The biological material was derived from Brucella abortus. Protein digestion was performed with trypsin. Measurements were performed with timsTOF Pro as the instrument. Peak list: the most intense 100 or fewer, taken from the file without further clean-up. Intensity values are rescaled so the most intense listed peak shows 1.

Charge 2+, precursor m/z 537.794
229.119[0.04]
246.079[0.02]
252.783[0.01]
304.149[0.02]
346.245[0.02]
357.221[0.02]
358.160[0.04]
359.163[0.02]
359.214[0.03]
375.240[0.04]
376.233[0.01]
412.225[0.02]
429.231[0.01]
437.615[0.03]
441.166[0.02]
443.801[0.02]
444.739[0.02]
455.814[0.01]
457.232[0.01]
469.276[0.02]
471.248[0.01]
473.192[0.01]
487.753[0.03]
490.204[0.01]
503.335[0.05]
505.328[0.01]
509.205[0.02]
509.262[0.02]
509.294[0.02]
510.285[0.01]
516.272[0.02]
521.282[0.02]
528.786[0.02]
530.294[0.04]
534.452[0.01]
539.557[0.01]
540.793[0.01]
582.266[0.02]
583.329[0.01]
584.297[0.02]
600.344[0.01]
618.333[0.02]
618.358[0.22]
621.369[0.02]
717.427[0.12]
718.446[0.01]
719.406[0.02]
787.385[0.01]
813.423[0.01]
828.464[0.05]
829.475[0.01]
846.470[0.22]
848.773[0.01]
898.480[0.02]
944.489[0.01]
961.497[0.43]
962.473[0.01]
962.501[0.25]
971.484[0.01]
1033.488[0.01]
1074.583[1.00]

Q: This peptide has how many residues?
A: The peptide is 9 residues long.

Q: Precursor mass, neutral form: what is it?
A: The neutral mass is 1073.573 Da, from (m/z − 1.00728) × 2.

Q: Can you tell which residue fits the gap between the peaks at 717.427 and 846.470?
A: The distance between the peaks is 129.043, which fits the residue mass of glutamate (E), 129.043.

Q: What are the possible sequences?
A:
#1 IDEVDKISR, high

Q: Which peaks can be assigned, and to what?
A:
229.12 b2+
357.22 y3-H2O+
358.16 b3+
359.16 b3+ isotope
359.21 y6++
375.24 y3+
457.23 b4+
503.34 y4+
528.79 parent-H2O++
600.34 y5-H2O+
618.36 y5+
717.43 y6+
813.42 b7+
828.46 y7-H2O+
846.47 y7+
944.49 y8-NH3+
961.50 y8+
962.50 y8+ isotope
1074.58 parent+

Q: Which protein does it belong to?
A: ATP-dependent Clp protease ATP-binding subunit ClpX (clpX, Q9L7X5), residues 184 to 192.

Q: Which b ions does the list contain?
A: b2, b3, b4 and b7.

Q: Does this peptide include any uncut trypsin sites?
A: 1 in total, after K6.